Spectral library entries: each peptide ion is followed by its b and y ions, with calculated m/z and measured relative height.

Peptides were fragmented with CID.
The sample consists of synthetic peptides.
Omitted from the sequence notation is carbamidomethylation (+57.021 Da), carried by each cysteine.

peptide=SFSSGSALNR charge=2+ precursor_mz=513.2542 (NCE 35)
175.1190 : 301 (y1);
235.1077 : 3745 (b2);
289.1619 : 1299 (y2);
309.1719 : 24 (y6++);
322.1397 : 1860 (b3);
396.2039 : 1366 (y8++);
402.2459 : 1875 (y3);
409.1718 : 551 (b4);
466.1932 : 628 (b5);
469.7382 : 535 (y9++);
473.2831 : 1298 (y4);
553.2253 : 280 (b6);
560.3151 : 1726 (y5);
617.3365 : 4363 (y6);
624.2624 : 524 (b7);
704.3686 : 3589 (y7);
737.3464 : 584 (b8);
791.4006 : 10000 (y8);
851.3893 : 201 (b9)

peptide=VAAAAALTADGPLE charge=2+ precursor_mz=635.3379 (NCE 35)
242.1499 : 191 (b3);
261.1445 : 115 (y2);
313.1870 : 217 (b4);
358.1973 : 237 (y3);
384.2242 : 378 (b5);
415.2187 : 476 (y4);
455.2613 : 1443 (b6);
530.2457 : 982 (y5);
568.3453 : 8262 (b7);
601.2828 : 1777 (y6);
669.3930 : 953 (b8);
702.3304 : 10000 (y7);
740.4301 : 674 (b9);
815.4146 : 1895 (y8);
855.4570 : 610 (b10);
886.4517 : 718 (y9);
912.4785 : 297 (b11);
957.4888 : 474 (y10);
1009.5313 : 245 (b12);
1028.5259 : 380 (y11);
1099.5630 : 45 (y12);
1122.6154 : 1315 (b13);
1170.6001 : 18 (y13)

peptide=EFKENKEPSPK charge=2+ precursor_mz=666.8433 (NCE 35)
244.1656 : 1796 (y2);
279.1501 : 77 (y5++);
331.1976 : 364 (y3);
400.2191 : 376 (y7++);
405.2133 : 145 (b3);
428.2504 : 3367 (y4);
464.7404 : 133 (y8++);
528.7878 : 1820 (y9++);
534.2559 : 575 (b4);
557.2930 : 1434 (y5);
593.7906 : 2064 (b10++);
602.3220 : 5410 (y10++);
648.2988 : 10000 (b5);
685.3879 : 567 (y6);
776.3937 : 894 (b6);
799.4308 : 1135 (y7);
905.4363 : 1884 (b7);
928.4734 : 2803 (y8);
1056.5684 : 60 (y9);
1089.5211 : 1548 (b9);
1186.5739 : 174 (b10)

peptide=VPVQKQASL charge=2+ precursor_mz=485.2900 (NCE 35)
197.1284 : 727 (b2);
219.1339 : 438 (y2);
290.1711 : 79 (y3);
296.1969 : 349 (b3);
337.6952 : 22 (y6++);
340.7081 : 19 (b6++);
376.2267 : 120 (b7++);
387.2294 : 589 (y7++);
418.2296 : 196 (y4);
419.7427 : 645 (b8++);
424.2554 : 336 (b4);
435.7558 : 10000 (y8++);
546.3246 : 786 (y5);
552.3504 : 137 (b5);
674.3832 : 1381 (y6);
680.4090 : 209 (b6);
751.4461 : 744 (b7);
773.4516 : 1530 (y7);
838.4781 : 180 (b8);
870.5043 : 437 (y8)

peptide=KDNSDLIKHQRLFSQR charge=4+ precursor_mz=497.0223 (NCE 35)
152.0924 : 6 (y2++);
175.1190 : 270 (y1);
223.1057 : 26 (b4++);
244.1292 : 82 (b2);
269.1426 : 40 (y4++);
269.4926 : 40 (y6+++);
303.1775 : 87 (y2);
305.5029 : 56 (b8+++);
312.1788 : 41 (y7+++);
337.1612 : 58 (b6++);
351.1892 : 77 (b9+++);
357.8651 : 4282 (y8+++);
358.1721 : 4282 (b3);
390.2096 : 205 (y3);
393.7032 : 91 (b7++);
393.8754 : 91 (b10+++);
400.5634 : 1335 (y9+++);
403.7352 : 344 (y6++);
438.2581 : 774 (y10+++);
445.2041 : 156 (b4);
445.9091 : 270 (b11+++);
457.7507 : 157 (b8++);
467.7645 : 1930 (y7++);
475.9528 : 10000 (y11+++);
483.6038 : 864 (b12+++);
526.2802 : 266 (b9++);
532.6266 : 332 (b13+++);
536.2939 : 5425 (y8++);
537.2780 : 5576 (y4);
543.3057 : 2179 (y13+++);
560.2311 : 1365 (b5);
561.6373 : 462 (b14+++);
581.3201 : 3796 (y14+++);
590.3094 : 322 (b10++);
600.3414 : 2708 (y9++);
604.3235 : 422 (b15+++);
650.3621 : 531 (y5);
656.8835 : 1531 (y10++);
668.3600 : 172 (b11++);
673.3151 : 864 (b6);
713.4255 : 586 (y11++);
786.3992 : 728 (b7);
798.4363 : 44 (b13++);
806.4631 : 72 (y6);
814.4550 : 589 (y13++);
841.9523 : 54 (b14++);
871.4764 : 12 (y14++);
914.4942 : 293 (b8);
928.9899 : 3 (y15++);
934.5217 : 12 (y7);
1051.5531 : 10 (b9);
1071.5807 : 1 (y8);
1179.6117 : 1 (b10)

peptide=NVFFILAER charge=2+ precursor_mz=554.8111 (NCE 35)
175.1190 : 142 (y1);
214.1186 : 1884 (b2);
304.1616 : 884 (y2);
361.1870 : 1696 (b3);
374.7213 : 6 (y6++);
375.1987 : 1605 (y3);
448.2554 : 235 (y7++);
488.2827 : 1322 (y4);
497.7896 : 148 (y8++);
508.2554 : 869 (b4);
601.3668 : 1348 (y5);
621.3395 : 814 (b5);
734.4236 : 1290 (b6);
748.4352 : 2546 (y6);
805.4607 : 539 (b7);
895.5036 : 10000 (y7);
934.5033 : 234 (b8);
994.5720 : 26 (y8)

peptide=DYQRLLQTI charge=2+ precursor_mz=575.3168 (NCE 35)
233.1496 : 3586 (y2);
279.0975 : 344 (b2);
338.6743 : 24 (b5++);
361.2082 : 3855 (y3);
372.2423 : 13 (y6++);
395.2163 : 103 (b6++);
407.1561 : 182 (b3);
436.2716 : 330 (y7++);
459.2456 : 956 (b7++);
474.2922 : 1104 (y4);
509.7694 : 10000 (b8++);
517.8033 : 79 (y8++);
563.2573 : 869 (b4);
587.3763 : 371 (y5);
676.3413 : 2178 (b5);
743.4774 : 699 (y6);
789.4254 : 8892 (b6);
871.5359 : 798 (y7);
917.4839 : 7690 (b7);
1018.5316 : 962 (b8)

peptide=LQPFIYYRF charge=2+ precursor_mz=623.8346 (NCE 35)
242.1499 : 3027 (b2);
322.1874 : 115 (y2);
339.2027 : 37 (b3);
381.2027 : 6 (y5++);
454.7369 : 17 (y6++);
485.2507 : 290 (y3);
486.2711 : 161 (b4);
503.2633 : 6699 (y7++);
541.2951 : 1757 (b8++);
567.2925 : 182 (y8++);
599.3552 : 566 (b5);
648.3140 : 887 (y4);
761.3981 : 526 (y5);
762.4185 : 269 (b6);
908.4665 : 137 (y6);
925.4818 : 78 (b7);
1005.5193 : 10000 (y7);
1081.5829 : 99 (b8);
1133.5779 : 1 (y8)

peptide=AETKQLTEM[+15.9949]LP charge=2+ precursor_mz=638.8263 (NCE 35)
229.1547 : 496 (y2);
302.1347 : 619 (b3);
376.1901 : 1180 (y3);
386.7136 : 158 (b7++);
430.2296 : 370 (b4);
451.2349 : 591 (b8++);
488.2626 : 537 (y8++);
505.2327 : 1582 (y4);
524.7526 : 6152 (b9++);
538.7864 : 1158 (y9++);
581.2946 : 10000 (b10++);
603.3077 : 1671 (y10++);
606.2803 : 2698 (y5);
671.3723 : 1594 (b6);
719.3644 : 276 (y6);
772.4199 : 919 (b7);
901.4625 : 1912 (b8);
975.5179 : 630 (y8);
1048.4979 : 1309 (b9);
1161.5820 : 2411 (b10)

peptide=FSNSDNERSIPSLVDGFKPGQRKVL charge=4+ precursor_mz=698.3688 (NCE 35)
215.1465 : 7 (y5+++);
231.1703 : 9 (y2);
234.1537 : 6 (y6+++);
235.1077 : 229 (b2);
258.1868 : 9 (y4++);
309.2029 : 10 (y8+++);
322.2161 : 2 (y5++);
349.1506 : 59 (b3);
358.2257 : 7 (y9+++);
359.2653 : 14 (y3);
377.2328 : 4 (y10+++);
399.2532 : 129 (y7++);
415.5752 : 19 (y11+++);
436.1827 : 93 (b4);
448.5980 : 33 (y12+++);
463.3007 : 37 (y8++);
475.7018 : 111 (b8++);
486.2927 : 97 (y13+++);
515.3033 : 67 (y14+++);
515.3664 : 67 (y4);
519.2178 : 223 (b9++);
536.8349 : 53 (y9++);
547.6543 : 4290 (y15+++);
551.2096 : 132 (b5);
565.3456 : 879 (y10++);
575.7598 : 812 (b10++);
585.3489 : 111 (y16+++);
614.3596 : 65 (y17+++);
622.8591 : 611 (y11++);
624.2862 : 193 (b11++);
643.4250 : 40 (y5);
666.3933 : 497 (y18+++);
667.8022 : 148 (b12++);
672.3933 : 587 (y12++);
700.4464 : 2 (y6);
709.4075 : 114 (y19+++);
724.3442 : 97 (b13++);
728.9354 : 403 (y13++);
747.4218 : 673 (y20+++);
759.3696 : 35 (b21+++);
772.4514 : 454 (y14++);
773.8784 : 203 (b14++);
785.7642 : 963 (y21+++);
794.2952 : 49 (b7);
797.4992 : 431 (y7);
814.7748 : 1978 (y22+++);
820.9778 : 10000 (y15++);
831.3919 : 116 (b15++);
881.7998 : 3169 (y24+++);
887.1244 : 112 (b24+++);
921.0358 : 155 (y17++);
925.5942 : 68 (y8);
933.4368 : 143 (b17++);
950.3962 : 82 (b8);
997.4843 : 40 (b18++);
999.0864 : 56 (y18++);
1037.4282 : 171 (b9);
1074.5215 : 13 (b20++);
1120.6292 : 5 (y20++);
1129.6841 : 128 (y10);
1138.5508 : 8 (b21++);
1150.5123 : 964 (b10);
1178.1426 : 14 (y21++);
1216.6013 : 2 (b22++);
1244.7109 : 9 (y11)

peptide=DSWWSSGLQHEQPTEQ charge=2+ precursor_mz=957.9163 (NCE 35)
276.1190 : 43 (y2);
377.1667 : 96 (y3);
389.1456 : 258 (b3);
474.2195 : 5576 (y4);
575.2249 : 376 (b4);
583.7755 : 6 (y10++);
602.2780 : 287 (y5);
627.2914 : 35 (y11++);
662.2569 : 252 (b5);
670.8075 : 50 (y12++);
731.3206 : 295 (y6);
749.2889 : 132 (b6);
763.8472 : 1135 (y13++);
769.8366 : 81 (b13++);
806.3104 : 78 (b7);
820.3604 : 256 (b14++);
856.8868 : 935 (y14++);
868.3795 : 922 (y7);
884.8817 : 4521 (b15++);
900.4028 : 157 (y15++);
919.3945 : 445 (b8);
996.4381 : 416 (y8);
1047.4530 : 319 (b9);
1109.5222 : 242 (y9);
1166.5437 : 780 (y10);
1184.5120 : 157 (b10);
1253.5757 : 890 (y11);
1313.5546 : 402 (b11);
1340.6077 : 1225 (y12);
1441.6132 : 10000 (b12);
1526.6870 : 220 (y13);
1538.6659 : 53 (b13);
1639.7135 : 421 (b14);
1768.7561 : 336 (b15)

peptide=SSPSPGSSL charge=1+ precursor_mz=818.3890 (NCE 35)
272.1241 : 7 (b3);
306.1660 : 53 (y3);
359.1561 : 31 (b4);
363.1874 : 36 (y4);
456.2089 : 28 (b5);
460.2402 : 10000 (y5);
513.2303 : 195 (b6);
547.2722 : 270 (y6);
600.2624 : 744 (b7);
644.3250 : 9360 (y7);
687.2944 : 1022 (b8);
731.3570 : 95 (y8)

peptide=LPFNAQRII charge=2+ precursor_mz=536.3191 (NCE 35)
211.1441 : 482 (b2);
245.1860 : 507 (y2);
265.1765 : 2 (y4++);
300.6950 : 29 (y5++);
357.7165 : 276 (y6++);
358.2125 : 504 (b3);
401.2871 : 783 (y3);
414.2298 : 2869 (b7++);
431.2507 : 651 (y7++);
470.7718 : 4119 (b8++);
472.2554 : 588 (b4);
479.7771 : 10000 (y8++);
529.3456 : 1043 (y4);
543.2925 : 92 (b5);
600.3828 : 1427 (y5);
671.3511 : 171 (b6);
714.4257 : 2035 (y6);
827.4523 : 475 (b7);
861.4941 : 2142 (y7);
940.5363 : 168 (b8);
958.5469 : 364 (y8)

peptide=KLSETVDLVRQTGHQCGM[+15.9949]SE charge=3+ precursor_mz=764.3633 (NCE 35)
235.0925 : 207 (y2);
242.1863 : 279 (b2);
280.1579 : 13 (b5++);
329.2183 : 185 (b3);
329.6921 : 40 (b6++);
382.1279 : 141 (y3);
387.2056 : 40 (b7++);
439.1493 : 162 (y4);
458.2609 : 175 (b4);
461.1631 : 48 (y8++);
493.2819 : 116 (b9++);
559.3086 : 180 (b5);
571.3324 : 494 (b10++);
599.1800 : 1182 (y5);
635.3617 : 555 (b11++);
653.7668 : 347 (y11++);
658.3770 : 396 (b6);
703.3010 : 551 (y12++);
714.3963 : 661 (b13++);
727.2385 : 1962 (y6);
773.4039 : 1210 (b7);
782.9257 : 2856 (b14++);
817.3565 : 588 (y14++);
846.9550 : 3616 (b15++);
864.2975 : 482 (y7);
866.8907 : 385 (y15++);
886.4880 : 243 (b8);
917.4146 : 1732 (y16++);
921.3189 : 784 (y8);
926.9703 : 1227 (b16++);
955.4811 : 745 (b17++);
981.9359 : 596 (y17++);
985.5565 : 487 (b9);
1022.3666 : 344 (y9);
1025.4519 : 10000 (y18++);
1028.9988 : 627 (b18++);
1081.9939 : 8232 (y19++);
1141.6576 : 111 (b10);
1150.4252 : 117 (y10);
1269.7162 : 45 (b11);
1306.5262 : 240 (y11);
1370.7638 : 41 (b12);
1405.5947 : 64 (y12);
1427.7853 : 49 (b13);
1518.6788 : 73 (y13);
1564.8442 : 75 (b14);
1633.7057 : 24 (y14)